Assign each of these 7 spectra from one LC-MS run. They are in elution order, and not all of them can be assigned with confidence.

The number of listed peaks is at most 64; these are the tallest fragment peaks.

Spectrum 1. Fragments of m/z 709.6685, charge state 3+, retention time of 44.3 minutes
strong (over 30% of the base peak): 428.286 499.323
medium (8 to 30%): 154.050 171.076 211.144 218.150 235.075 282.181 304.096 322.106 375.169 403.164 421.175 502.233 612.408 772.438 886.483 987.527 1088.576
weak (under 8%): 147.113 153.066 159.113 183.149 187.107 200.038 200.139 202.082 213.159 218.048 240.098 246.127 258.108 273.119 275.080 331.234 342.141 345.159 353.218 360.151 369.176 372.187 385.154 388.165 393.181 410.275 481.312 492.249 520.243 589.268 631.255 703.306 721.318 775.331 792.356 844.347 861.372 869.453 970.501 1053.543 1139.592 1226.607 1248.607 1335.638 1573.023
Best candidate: SM[Oxidation]SVVSNASC[Carbamidomethyl]TTNC[Carbamidomethyl]LAPLAK - 99%
Identified fragments: y1 at 147.113 | SV-CO internal at 159.113 | b2-CH4SO at 171.076 | PL-CO internal at 183.149 | SV internal at 187.107 | y2-H2O at 200.139 | SN internal at 202.082 | PL internal at 211.144 | y2 at 218.150 | b2 at 235.075 | b3-CH4SO at 258.108 | SNA internal at 273.119 | NC[Carbamidomethyl] internal at 275.080 | LAP internal at 282.181 | b3-H2O at 304.096 | b3 at 322.106 | y3 at 331.234 | C[Carbamidomethyl]LA internal at 345.159 | APLA internal at 353.218 | SNAS internal at 360.151 | VSNA internal at 372.187 | NC[Carbamidomethyl]L internal at 388.165 | a4 at 393.181 | b4-H2O at 403.164 | y4-H2O at 410.275 | b4 at 421.175 | y4 at 428.286 | a5 at 492.249 | y5 at 499.323 | b5-H2O at 502.233 | b5 at 520.243 | b6-H2O at 589.268 | y6 at 612.408 | b7-H2O at 703.306 | b7 at 721.318 | y7 at 772.438 | b8-NH3 at 775.331 | b8 at 792.356 | b9-H2O at 861.372 | y8-NH3 at 869.453 | y8 at 886.483 | y9-NH3 at 970.501 | y9 at 987.527 | y10 at 1088.576 | y11 at 1248.607 | y12 at 1335.638

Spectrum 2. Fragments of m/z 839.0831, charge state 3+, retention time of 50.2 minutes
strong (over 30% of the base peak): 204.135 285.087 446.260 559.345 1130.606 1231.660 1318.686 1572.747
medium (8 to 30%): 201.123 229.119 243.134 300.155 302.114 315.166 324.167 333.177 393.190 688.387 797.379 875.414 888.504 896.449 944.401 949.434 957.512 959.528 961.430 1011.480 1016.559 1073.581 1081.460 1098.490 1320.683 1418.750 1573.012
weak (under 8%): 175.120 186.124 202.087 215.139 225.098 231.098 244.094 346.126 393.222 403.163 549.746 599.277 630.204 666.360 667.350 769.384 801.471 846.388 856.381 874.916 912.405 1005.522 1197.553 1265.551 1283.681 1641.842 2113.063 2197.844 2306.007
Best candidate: WDTEDKVSHVSTGGGASLELLEGK - 99%
Identified fragments: y2-H2O at 186.124 | SL internal at 201.123 | y2 at 204.135 | LE-CO internal at 215.139 | SH internal at 225.098 | TE internal at 231.098 | LE internal at 243.134 | LEG internal at 300.155 | b2 at 302.114 | y3-H2O at 315.166 | VSH internal at 324.167 | y3 at 333.177 | DTE internal at 346.126 | b3 at 403.163 | y4 at 446.260 | b9^2 at 549.746 | y5 at 559.345 | b10^2 at 599.277 | y6 at 688.387 | y7 at 801.471 | b7-H2O at 856.381 | y8 at 888.504 | b8-NH3 at 944.401 | b8 at 961.430 | y10 at 1016.559 | y11 at 1073.581 | b9-NH3 at 1081.460 | b9 at 1098.490 | y12 at 1130.606 | b10 at 1197.553 | y13 at 1231.660 | y14 at 1318.686 | y17 at 1641.842 | y21 at 2113.063

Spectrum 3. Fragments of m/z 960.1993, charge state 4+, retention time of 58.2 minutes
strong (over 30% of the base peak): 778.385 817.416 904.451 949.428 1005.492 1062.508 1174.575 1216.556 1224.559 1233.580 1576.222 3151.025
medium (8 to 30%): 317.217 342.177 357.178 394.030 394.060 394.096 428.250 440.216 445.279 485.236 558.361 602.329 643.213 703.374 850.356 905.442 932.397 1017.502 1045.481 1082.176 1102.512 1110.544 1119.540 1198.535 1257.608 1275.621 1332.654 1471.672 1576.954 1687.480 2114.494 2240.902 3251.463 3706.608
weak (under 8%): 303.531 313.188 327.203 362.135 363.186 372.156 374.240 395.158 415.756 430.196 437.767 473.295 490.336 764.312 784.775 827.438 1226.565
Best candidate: LQDYSENVLIAADNLNSNNNDTSVNNTSNTNNNLK - 90%
Identified fragments: NVL internal at 327.203 | NLN internal at 342.177 | b3 at 357.178 | y3 at 374.240 | SENV internal at 430.196 | y5 at 602.329 | y6 at 703.374 | y7 at 817.416 | b7 at 850.356 | y8 at 904.451 | b8-NH3 at 932.397 | b8 at 949.428 | y9 at 1005.492 | b9-NH3 at 1045.481 | b9 at 1062.508 | y10-NH3 at 1102.512 | y10 at 1119.540 | y11-NH3 at 1216.556 | y11 at 1233.580 | y12 at 1332.654

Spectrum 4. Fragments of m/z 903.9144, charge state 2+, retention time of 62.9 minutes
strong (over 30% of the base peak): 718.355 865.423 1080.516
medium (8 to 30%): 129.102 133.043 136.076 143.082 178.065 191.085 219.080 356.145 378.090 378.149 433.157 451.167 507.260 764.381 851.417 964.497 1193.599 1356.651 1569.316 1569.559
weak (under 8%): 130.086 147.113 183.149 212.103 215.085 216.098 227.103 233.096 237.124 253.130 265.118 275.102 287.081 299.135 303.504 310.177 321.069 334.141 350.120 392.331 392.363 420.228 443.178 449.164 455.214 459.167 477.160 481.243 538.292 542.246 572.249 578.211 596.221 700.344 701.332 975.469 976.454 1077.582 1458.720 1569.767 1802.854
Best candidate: SMMTYISQFPNSC[Carbamidomethyl]LK - 99%
Identified fragments: y1-H2O at 129.102 | y1-NH3 at 130.086 | immonium C(cam) at 133.043 | immonium Y at 136.076 | y1 at 147.113 | a2 at 191.085 | PN internal at 212.103 | MT-H2O internal at 215.085 | SQ internal at 216.098 | b2 at 219.080 | MT internal at 233.096 | TY-CO internal at 237.124 | TY internal at 265.118 | PNS internal at 299.135 | b3 at 350.120 | y3 at 420.228 | b4-H2O at 433.157 | b4 at 451.167 | PNSC[Carbamidomethyl] internal at 459.167 | y4 at 507.260 | PNSC[Carbamidomethyl]L internal at 572.249 | b5-H2O at 596.221 | y6-H2O at 700.344 | y6-NH3 at 701.332 | y6 at 718.355 | y7 at 865.423 | y8-H2O at 975.469 | y8-NH3 at 976.454 | y9 at 1080.516 | y10 at 1193.599 | y11 at 1356.651

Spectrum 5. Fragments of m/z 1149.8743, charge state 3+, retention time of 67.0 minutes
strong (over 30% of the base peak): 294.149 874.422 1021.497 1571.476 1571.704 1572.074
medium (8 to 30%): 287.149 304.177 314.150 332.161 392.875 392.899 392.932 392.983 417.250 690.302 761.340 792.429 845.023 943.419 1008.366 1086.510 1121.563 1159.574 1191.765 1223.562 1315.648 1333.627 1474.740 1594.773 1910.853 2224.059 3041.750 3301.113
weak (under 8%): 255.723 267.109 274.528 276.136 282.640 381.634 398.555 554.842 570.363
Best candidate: FRC[Carbamidomethyl]PEALFQPSFLGMESAGVHETTFNSIM[Oxidation]K - 90%
Identified fragments: y2-H2O at 276.136 | b2-NH3 at 287.149 | y2 at 294.149 | b2 at 304.177 | PSF-H2O internal at 314.150 | PSF internal at 332.161 | b5 at 690.302 | b6 at 761.340 | b7 at 874.422 | b8 at 1021.497 | y9 at 1086.510 | y10-CH4SO at 1159.574 | y10 at 1223.562 | b11 at 1333.627

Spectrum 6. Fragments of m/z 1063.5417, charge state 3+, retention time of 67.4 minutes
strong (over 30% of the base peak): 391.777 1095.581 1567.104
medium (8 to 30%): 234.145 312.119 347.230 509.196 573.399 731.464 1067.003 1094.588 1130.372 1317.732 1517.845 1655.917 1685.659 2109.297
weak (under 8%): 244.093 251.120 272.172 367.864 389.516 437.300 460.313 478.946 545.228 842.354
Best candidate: EAENTDSLQGFQLTHSLGGGTGSGLGTLLISK - 90%
Identified fragments: y2 at 234.145 | b3-H2O at 312.119 | y3 at 347.230 | y4 at 460.313 | b5 at 545.228 | y5 at 573.399 | y7 at 731.464 | b8-H2O at 842.354 | y15 at 1317.732 | y17 at 1517.845

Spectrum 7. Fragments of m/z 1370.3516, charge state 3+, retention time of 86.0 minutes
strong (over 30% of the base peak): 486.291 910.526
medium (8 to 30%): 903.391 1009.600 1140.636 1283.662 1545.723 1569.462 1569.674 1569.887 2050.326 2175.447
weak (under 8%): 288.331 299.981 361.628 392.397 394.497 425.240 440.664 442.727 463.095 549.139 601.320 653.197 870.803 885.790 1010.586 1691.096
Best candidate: LITTVDPTGEFQQDPPELSQLEAEC[Carbamidomethyl]VAMVPLVDPELK - 60% or anything else - 40%
Identified fragments: PLVD internal at 425.240 | y4 at 486.291 | y5 at 601.320 | y8 at 910.526 | y9 at 1009.600 | y10 at 1140.636 | b14 at 1545.723

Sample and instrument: The sample derives from Schistosoma mansoni. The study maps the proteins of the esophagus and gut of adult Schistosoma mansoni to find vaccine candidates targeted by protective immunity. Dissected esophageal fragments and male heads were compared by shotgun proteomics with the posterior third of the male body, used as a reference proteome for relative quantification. Recorded for this sample: material: esophageal fragment; time: adult, 45 days after mouse infection. The protease here was trypsin.